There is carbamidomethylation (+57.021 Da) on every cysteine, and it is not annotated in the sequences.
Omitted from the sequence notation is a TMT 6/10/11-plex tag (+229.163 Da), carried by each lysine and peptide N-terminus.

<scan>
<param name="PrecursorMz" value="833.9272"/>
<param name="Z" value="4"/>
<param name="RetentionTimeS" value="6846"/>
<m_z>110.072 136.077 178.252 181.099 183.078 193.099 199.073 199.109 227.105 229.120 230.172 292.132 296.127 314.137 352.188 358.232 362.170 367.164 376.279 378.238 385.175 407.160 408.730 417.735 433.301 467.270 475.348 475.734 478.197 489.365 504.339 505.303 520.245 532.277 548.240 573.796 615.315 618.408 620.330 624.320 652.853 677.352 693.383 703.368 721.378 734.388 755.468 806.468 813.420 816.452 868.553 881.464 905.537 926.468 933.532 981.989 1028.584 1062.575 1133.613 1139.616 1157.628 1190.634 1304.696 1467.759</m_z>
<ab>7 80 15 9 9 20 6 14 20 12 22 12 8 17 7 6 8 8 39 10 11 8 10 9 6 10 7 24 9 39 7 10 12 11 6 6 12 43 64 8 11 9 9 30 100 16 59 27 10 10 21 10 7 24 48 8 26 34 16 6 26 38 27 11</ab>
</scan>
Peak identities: 376.28 y1 +K | 489.37 y2 +L | 618.41 y3 +E | 755.47 y4 +H | 378.24 y4^2+ | 868.55 y5 +L | 1028.58 y6 +C | 1157.63 y7 +E | 1304.70 y8 +F | 652.85 y8^2+ | 1467.76 y9 +Y | 734.39 y9^2+ | 813.42 y11^2+ +SA | 926.47 y13^2+ +PE | 358.23 b2 +AG | 505.30 b3 +F | 620.33 b4 +D | 721.38 b5 +T | 933.53 b7 +LV | 1062.58 b8 +E | 1133.61 b9 +A | 1190.63 b10 +G | 1139.62 y7-18 | 981.99 y14-17^2+ | 703.37 b5-18 | 816.45 b6-18 | 693.38 a5 | 905.54 a7 | 199.11 PE-28 internal | 227.11 PE internal | 229.12 VE internal | 292.13 YQ internal | 296.13 PES-18 internal | 314.14 PES internal | 385.18 PESA internal | 548.24 PESAY internal | 110.07 imm(H) | 136.08 imm(Y) | 230.17 tag ion
Ranked matches: {"AGFDTLVEAGYQPESAYFECLHELK": "99%"}
Modifications: only the fixed ones
Monoisotopic mass: 3331.6477 Da
Error: +9.6 ppm
Explained intensity: 78%
Backbone bonds with an ion: 19 of 24
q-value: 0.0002
Organism: Desulfitobacterium hafniense
Neutral mass: 3331.680 Da

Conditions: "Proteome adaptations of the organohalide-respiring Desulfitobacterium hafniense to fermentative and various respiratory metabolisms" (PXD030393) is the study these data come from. Species: Desulfitobacterium hafniense DCB-2. Conditions of this sample: strain: DCB-2; material: cells; extract: OFF-Gel peptide fraction; fraction: 01. enzyme=trypsin. Tandem mass spectra were obtained on Orbitrap Fusion Lumos by means of HCD fragmentation.